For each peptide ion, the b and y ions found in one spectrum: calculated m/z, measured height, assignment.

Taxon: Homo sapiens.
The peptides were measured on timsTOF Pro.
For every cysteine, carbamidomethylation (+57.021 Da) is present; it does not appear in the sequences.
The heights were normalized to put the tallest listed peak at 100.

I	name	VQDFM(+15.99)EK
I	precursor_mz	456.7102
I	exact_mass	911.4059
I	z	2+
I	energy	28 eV
276.155|44 = y2
423.191|51 = y3
570.259|32 = y4
685.286|100 = y5
813.345|40 = y6
END

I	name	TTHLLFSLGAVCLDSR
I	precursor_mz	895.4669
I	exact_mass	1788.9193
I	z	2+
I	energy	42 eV
340.162|62 = b3
453.246|100 = b4
566.330|50 = b5
650.293|48 = y5
713.398|50 = b6
749.361|50 = y6
820.398|54 = y7
877.420|67 = y8
913.514|33 = b8
970.536|29 = b9
990.504|39 = y9
1041.573|21 = b10
1077.536|26 = y10
1140.641|20 = b11
1224.604|46 = y11
1337.688|26 = y12
1450.772|11 = y13
END

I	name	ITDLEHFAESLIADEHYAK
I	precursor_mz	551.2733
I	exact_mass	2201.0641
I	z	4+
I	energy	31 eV
518.272|48 = y4
647.315|61 = y5
709.352|92 = b6
762.342|50 = y6
833.379|100 = y7
946.463|37 = y8
1143.532|91 = b10
1256.616|44 = b11
END

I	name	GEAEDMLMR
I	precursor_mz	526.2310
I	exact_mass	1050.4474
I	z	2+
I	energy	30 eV
306.159|47 = y2
419.243|39 = y3
550.284|85 = y4
665.311|44 = y5
794.354|72 = y6
865.391|100 = y7
END

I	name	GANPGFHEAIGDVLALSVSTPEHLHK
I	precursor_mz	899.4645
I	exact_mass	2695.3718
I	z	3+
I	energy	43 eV
243.109|31 = b3
397.256|30 = y3
474.749|39 = y8^2
524.283|71 = y9^2
534.315|75 = y4
544.251|35 = b6
567.799|80 = y10^2
583.765|76 = b12^2
624.341|97 = y11^2
633.299|92 = b13^2
689.841|77 = b14^2
725.360|100 = b15^2
760.410|75 = y6
825.418|80 = b17^2
861.458|62 = y7
881.390|78 = b9
908.502|54 = y17^2
948.490|68 = y8
1047.558|39 = y9
1134.590|53 = y10
1166.522|52 = b12
1207.111|79 = b24^2
1247.674|38 = y11
1265.591|42 = b13
1378.675|38 = b14
1449.712|37 = b15
END

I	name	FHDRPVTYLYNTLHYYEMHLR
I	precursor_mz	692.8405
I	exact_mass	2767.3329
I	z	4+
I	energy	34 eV
285.135|86 = b2
556.302|55 = y4
565.293|100 = b9^2
574.769|91 = y8^2
646.825|61 = b10^2
685.345|48 = y5
754.370|97 = b12^2
820.388|61 = y12^2
848.408|39 = y6
1008.985|73 = y15^2
1011.472|49 = y7
1016.495|55 = b8
1148.531|36 = y8
END

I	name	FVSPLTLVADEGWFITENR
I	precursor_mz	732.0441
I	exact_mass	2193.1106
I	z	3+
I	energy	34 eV
418.204|85 = y3
431.229|65 = b4
483.246|75 = y7^2
519.252|78 = y4
544.313|100 = b5
632.336|66 = y5
645.361|68 = b6
758.445|38 = b7
779.405|88 = y6
857.513|48 = b8
928.550|38 = b9
965.484|8 = y7
1151.548|19 = y9
1229.641|8 = b12
1436.680|18 = y12
END